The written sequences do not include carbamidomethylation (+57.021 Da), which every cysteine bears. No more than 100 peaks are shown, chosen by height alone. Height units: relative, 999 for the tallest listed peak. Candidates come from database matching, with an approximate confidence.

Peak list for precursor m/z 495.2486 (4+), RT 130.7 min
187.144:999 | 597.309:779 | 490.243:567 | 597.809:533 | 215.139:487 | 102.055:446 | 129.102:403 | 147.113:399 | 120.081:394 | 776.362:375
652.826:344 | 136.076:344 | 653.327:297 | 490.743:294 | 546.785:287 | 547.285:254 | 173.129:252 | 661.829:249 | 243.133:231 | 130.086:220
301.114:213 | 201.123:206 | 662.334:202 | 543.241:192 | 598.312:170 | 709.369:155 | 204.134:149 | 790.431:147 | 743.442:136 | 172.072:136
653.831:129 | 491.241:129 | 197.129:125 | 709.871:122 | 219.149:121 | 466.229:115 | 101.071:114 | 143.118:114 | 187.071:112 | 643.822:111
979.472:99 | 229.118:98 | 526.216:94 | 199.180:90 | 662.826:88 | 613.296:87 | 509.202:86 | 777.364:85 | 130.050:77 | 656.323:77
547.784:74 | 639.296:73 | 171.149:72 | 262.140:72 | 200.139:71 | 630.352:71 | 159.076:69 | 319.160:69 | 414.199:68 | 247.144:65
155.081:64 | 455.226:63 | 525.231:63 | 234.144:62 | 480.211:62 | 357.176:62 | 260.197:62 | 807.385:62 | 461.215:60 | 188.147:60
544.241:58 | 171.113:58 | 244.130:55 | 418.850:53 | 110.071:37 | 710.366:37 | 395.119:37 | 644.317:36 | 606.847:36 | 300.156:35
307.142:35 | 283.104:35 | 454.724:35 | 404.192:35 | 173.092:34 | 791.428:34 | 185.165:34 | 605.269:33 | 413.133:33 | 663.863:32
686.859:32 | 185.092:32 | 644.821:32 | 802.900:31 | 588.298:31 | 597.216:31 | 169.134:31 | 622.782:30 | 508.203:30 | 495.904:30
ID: LENGEIETIARFGSGPCK
Probability: 99%
Molecular formula: C84H136N24O29S
Precursor error: +1.4 ppm
Explained intensity: 62%
Source protein: Adipocyte plasma membrane-associated protein (APMAP, Q9HDC9)
Residues: 124-141
Measured neutral mass: 1976.965 Da
Order not shown by the fragments: L1-E2, R11-F12, G13-S14
What each peak is: Imm-E 102.055 | Imm-F 120.081 | y1-18 129.102 | y1-17 130.086 | y1 147.113 | internal GP 155.081 | internal GE-28 159.076 | internal NG 172.072 | internal GE 187.071 | a2 215.139 | b2 243.133 | internal ENG-18 283.104 | internal GEI 300.156 | internal ENG 301.114 | y2 307.142 | b3 357.176 | y3 404.192 | b4 414.199 | y8^2 454.724 | y4 461.215 | y9^2 490.243 | y9^2 13C 490.743 | y9^2 13C2 491.241 | b5-18 525.231 | b5-17 526.216 | b5 543.241 | b5 13C 544.241 | y10^2 546.785 | y10^2 13C 547.285 | y10^2 13C2 547.784 | y11-18^2 588.298 | y11^2 597.309 | y11^2 13C 597.809 | y11^2 13C2 598.312 | y6 605.269 | b6-17 639.296 | y12-18^2 652.826 | y12-18^2 13C 653.327 | y12-18^2 13C2 653.831 | b6 656.323 | y12^2 661.829 | y12^2 13C 662.334 | y13-18^2 709.369 | y13-18^2 13C 709.871 | y15-17^2 802.900 | y9 979.472

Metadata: Sampled organism(s): Homo sapiens. Sample details: material: colorectal tissue, microdissected cells (FFPE); clinical group: adenoma. The proteins underwent trypsin digestion. Fragmentation | HCD.